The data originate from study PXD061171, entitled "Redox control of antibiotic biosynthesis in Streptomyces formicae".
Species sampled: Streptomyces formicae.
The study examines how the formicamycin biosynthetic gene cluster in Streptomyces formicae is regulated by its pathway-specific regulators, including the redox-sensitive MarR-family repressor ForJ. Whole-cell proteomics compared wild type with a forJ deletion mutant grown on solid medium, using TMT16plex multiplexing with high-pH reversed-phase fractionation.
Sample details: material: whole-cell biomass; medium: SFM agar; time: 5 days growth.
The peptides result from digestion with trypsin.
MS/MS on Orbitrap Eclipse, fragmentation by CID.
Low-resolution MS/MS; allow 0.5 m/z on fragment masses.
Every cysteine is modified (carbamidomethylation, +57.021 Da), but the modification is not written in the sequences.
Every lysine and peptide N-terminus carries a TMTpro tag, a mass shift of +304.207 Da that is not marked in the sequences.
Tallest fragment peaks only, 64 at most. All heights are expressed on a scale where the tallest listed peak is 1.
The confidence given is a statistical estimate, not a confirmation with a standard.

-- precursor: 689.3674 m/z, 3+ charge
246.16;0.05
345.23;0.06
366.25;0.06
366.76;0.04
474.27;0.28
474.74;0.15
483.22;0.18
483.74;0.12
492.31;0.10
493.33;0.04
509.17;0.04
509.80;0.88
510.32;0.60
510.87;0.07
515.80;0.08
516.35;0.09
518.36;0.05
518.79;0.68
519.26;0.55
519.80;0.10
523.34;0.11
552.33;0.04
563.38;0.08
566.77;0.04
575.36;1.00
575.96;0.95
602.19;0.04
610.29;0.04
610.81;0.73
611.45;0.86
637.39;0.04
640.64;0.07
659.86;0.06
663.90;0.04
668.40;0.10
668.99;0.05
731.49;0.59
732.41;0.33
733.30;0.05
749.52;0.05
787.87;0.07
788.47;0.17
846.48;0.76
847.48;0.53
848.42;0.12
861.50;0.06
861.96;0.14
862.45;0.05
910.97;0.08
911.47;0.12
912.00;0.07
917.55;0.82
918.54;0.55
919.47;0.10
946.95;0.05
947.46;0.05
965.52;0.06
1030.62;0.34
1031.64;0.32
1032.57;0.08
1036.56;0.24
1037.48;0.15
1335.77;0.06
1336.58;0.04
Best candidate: AFPEDTAIADPAAFVAR
Certainty: secure
Modifications: only the fixed ones
Formula: C88[13C]7H145N21[15N]2O28
Precursor error: -0.1 ppm
Share of listed intensity explained: 57%
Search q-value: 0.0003
From protein: Long-chain-fatty-acid--CoA ligase (KY5_0297c, A0A291Q1D9)
Location: 83-99
Protein's organism: Streptomyces formicae
Measured neutral mass: 2065.080 Da
Annotation:
575.36  b8 2+
917.55  y9
846.48  y8
610.81  b9 2+
518.79  b7 2+
731.49  y7
918.54  y9 isotope
847.48  y8 isotope
1030.62  y10
732.41  y7 isotope
474.27  y4-H2O or b6-H2O 2+
1036.56  b7
1037.48  b7 isotope
911.47  b15 2+
483.74  b6 2+
523.34  b2
492.31  y4
668.40  b10 2+
563.38  y5
515.80  y10 2+
787.87  b13 2+
861.50  b14 2+
366.25  y7 2+
1335.77  b10
965.52  b6
345.23  y3
749.52  b4
947.46  b6-H2O
246.16  y2
493.33  y4 isotope
1336.58  b10 isotope